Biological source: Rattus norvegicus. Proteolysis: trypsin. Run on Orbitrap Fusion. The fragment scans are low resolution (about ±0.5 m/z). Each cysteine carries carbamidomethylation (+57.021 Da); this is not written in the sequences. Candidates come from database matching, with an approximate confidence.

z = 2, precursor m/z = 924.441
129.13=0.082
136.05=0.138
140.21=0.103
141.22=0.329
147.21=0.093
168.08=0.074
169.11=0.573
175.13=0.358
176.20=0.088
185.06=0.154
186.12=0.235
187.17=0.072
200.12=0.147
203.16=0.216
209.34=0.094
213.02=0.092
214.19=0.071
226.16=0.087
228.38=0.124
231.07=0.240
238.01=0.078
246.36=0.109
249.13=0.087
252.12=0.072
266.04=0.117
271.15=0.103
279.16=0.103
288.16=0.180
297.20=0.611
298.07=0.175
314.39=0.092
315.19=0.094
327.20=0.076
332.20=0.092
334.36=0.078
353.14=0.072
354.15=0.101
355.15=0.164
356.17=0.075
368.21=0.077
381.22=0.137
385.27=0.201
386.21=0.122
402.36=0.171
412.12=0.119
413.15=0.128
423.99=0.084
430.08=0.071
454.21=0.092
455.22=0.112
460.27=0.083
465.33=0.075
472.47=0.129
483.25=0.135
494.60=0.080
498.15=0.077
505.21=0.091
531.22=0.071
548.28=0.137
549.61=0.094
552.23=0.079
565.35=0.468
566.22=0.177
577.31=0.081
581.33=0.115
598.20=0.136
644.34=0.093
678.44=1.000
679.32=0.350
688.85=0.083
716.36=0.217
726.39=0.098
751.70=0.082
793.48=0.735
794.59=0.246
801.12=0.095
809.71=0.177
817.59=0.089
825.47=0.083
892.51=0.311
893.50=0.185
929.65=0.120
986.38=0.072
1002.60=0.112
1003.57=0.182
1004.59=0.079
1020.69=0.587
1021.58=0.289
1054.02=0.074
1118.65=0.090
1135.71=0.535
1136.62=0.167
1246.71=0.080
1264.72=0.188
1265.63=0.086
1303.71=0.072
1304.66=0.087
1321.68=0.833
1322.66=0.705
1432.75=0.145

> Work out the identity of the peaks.
y(1) = 175.13 | y(2) = 288.16 | y(3) = 402.36 | y(4) = 565.35 | y(5) = 678.44 | y(6) = 793.48 | y(7) = 892.51 | y(8) = 1020.69 | y(9) = 1135.71 | y(10) = 1264.72 | y(11) = 1321.68 | y(14)^2 = 809.71 | b(2) = 231.07 | y(3)-17 = 385.27 | y(4)-17 = 548.28 | y(8)-18 = 1002.60 | y(8)-17 = 1003.57 | y(10)-18 = 1246.71 | y(11)-18 = 1303.71 | y(11)-17 = 1304.66 | y(12)-17 = 1432.75 | b(2)-18 = 213.02 | b(4)-18 = 381.22 | a(2) = 203.16 | imm. Y = 136.05 | y(5) 13C = 679.32 | y(6) 13C = 794.59 | y(7) 13C = 893.50 | y(8)-17 13C = 1004.59 | y(8) 13C = 1021.58 | y(9) 13C = 1136.62 | y(11) 13C = 1322.66

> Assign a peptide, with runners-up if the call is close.
TEPAQGEDQVDIYNLR
Probability: 0.99

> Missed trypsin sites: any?
There are none.

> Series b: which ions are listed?
b2.